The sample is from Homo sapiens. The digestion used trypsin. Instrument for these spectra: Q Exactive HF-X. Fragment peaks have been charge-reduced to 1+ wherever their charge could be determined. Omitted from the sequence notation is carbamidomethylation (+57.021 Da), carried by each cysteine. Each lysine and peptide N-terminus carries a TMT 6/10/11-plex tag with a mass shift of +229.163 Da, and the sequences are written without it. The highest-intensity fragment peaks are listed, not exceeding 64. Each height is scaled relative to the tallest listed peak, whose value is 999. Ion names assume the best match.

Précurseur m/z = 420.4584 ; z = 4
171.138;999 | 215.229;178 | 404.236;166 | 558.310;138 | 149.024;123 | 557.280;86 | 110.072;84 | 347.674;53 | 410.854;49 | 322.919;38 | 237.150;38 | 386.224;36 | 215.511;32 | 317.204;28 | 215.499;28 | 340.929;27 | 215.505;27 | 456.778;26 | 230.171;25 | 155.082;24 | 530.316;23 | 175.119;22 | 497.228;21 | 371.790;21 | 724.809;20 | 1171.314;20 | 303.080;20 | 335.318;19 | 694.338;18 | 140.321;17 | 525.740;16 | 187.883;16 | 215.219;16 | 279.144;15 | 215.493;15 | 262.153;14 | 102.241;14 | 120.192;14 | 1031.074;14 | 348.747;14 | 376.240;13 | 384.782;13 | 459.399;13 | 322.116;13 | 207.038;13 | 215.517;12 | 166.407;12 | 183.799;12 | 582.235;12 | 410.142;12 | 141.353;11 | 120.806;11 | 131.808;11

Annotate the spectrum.
175.12 y1 +R
262.15 y2 +S
557.28 y5 +HSA
279.14 y5++
694.34 y6 +H
347.67 y6++
497.23 y9++ +PSD
525.74 y10++ +G
317.20 b1 +S
404.24 b2 +S
558.31 b4 +PG
386.22 b2-H2O
376.24 a2
530.32 a4
110.07 immonium H
230.17 cleaved tag

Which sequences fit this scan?
SSPGAGPSDHHSASR, very high, 99%

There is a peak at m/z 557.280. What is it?
The peak at m/z 557.280 is y5: the last 5 residues (HSASR), charge 1+.

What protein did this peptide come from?
Lysine-specific demethylase 2A (KDM2A, Q9Y2K7), residues 739 to 753.

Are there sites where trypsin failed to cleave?
Count: 0.